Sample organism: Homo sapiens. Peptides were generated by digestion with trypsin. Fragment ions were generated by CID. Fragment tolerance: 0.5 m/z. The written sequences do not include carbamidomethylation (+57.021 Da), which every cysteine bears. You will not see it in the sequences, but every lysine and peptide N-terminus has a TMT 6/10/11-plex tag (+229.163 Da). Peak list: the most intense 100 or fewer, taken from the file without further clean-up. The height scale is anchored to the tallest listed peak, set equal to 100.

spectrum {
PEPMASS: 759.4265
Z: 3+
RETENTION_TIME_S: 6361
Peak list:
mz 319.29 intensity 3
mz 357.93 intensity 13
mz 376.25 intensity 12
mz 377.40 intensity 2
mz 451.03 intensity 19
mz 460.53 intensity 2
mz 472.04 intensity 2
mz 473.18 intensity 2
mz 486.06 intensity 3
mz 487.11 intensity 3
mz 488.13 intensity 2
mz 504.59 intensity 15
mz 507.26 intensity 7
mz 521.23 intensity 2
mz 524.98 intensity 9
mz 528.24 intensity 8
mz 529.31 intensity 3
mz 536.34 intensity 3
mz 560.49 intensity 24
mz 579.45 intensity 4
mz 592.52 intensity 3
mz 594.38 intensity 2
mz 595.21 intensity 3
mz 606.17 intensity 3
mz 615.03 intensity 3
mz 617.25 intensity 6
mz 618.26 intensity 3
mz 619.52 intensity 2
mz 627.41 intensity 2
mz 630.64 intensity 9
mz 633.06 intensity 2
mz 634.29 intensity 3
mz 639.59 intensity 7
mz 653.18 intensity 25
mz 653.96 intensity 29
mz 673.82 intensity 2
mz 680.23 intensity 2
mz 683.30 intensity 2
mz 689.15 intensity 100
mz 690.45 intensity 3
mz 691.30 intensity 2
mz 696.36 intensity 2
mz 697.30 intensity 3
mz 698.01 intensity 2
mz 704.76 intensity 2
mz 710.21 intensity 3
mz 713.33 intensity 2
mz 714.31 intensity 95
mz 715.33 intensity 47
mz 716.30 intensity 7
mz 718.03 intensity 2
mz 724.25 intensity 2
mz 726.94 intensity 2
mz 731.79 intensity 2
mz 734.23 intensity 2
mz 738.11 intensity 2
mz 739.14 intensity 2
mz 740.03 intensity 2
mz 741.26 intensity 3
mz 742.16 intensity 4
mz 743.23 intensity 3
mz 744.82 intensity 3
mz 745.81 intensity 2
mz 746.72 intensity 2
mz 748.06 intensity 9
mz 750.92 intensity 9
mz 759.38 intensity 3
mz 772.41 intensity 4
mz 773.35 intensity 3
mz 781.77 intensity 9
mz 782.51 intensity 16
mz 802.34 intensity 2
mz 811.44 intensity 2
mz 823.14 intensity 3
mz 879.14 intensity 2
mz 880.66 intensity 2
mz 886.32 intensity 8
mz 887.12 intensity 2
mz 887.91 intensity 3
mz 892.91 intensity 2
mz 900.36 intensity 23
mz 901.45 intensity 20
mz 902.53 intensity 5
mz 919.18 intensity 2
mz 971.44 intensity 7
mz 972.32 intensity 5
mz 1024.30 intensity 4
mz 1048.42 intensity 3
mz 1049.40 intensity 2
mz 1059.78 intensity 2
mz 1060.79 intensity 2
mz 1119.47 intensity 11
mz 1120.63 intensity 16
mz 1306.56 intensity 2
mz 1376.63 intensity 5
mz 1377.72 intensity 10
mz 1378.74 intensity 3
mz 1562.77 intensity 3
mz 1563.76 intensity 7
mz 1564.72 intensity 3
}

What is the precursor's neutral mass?
2275.258 Da, i.e. (m/z − 1.00728) × 3.

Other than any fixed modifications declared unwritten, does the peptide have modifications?
None.

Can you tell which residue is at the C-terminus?
K = lysine.

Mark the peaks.
y1 (376.25); y3 (617.25); y4 (714.31); y4 2+ (357.93); y5 (900.36); y5 2+ (451.03); y6 (971.44); y7 2+ (579.45); y8 2+ (615.03); b3 (528.24); b5 (772.41); b7 (1048.42); b7 2+ (524.98); b8 (1119.47); b8 2+ (560.49); b9 2+ (653.18); b10 (1376.63); b10 2+ (689.15); b11 (1562.77); b11 2+ (781.77); y1 iso1 (377.40); b3 iso1 (529.31); y4 iso1 (715.33); y6 iso1 (972.32); b7 iso1 (1049.40)

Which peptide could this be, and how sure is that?
NLAPFFEAWAWPIQK (99%)

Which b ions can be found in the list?
b3, b5, b7, b8, b9, b10 and b11.

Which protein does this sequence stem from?
TRPM8 channel-associated factor 1 (TCAF1, Q9Y4C2), residues 880 to 894.

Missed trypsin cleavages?
Count: 0.